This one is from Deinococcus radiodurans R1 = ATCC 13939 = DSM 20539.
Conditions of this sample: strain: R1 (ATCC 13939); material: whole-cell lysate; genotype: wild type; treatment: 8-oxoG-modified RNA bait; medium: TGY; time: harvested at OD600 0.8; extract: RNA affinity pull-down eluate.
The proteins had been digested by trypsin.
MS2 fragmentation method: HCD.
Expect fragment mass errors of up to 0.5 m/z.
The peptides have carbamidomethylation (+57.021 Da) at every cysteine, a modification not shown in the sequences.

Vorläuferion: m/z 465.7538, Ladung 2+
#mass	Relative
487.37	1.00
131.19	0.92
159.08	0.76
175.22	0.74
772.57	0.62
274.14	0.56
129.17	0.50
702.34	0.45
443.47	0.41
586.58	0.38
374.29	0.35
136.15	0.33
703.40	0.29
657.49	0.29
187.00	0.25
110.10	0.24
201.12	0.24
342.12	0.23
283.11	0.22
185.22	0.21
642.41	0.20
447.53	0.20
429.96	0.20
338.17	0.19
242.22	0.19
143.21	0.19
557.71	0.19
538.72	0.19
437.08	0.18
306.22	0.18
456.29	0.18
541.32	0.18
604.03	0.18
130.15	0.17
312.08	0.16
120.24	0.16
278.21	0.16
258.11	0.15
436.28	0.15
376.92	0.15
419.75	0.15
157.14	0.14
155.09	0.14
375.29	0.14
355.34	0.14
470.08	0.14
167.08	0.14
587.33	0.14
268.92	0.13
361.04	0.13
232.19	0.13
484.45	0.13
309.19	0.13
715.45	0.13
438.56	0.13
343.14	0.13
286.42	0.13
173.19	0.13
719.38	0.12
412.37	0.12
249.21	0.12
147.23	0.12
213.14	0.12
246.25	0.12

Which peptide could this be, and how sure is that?
SADAVLQAR 99%

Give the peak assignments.
131.19 -> a2 | 157.14 -> y1-H2O | 159.08 -> b2 | 175.22 -> y1 | 246.25 -> y2 | 274.14 -> b3 | 374.29 -> y3 | 487.37 -> y4 | 586.58 -> y5 | 657.49 -> y6 | 772.57 -> y7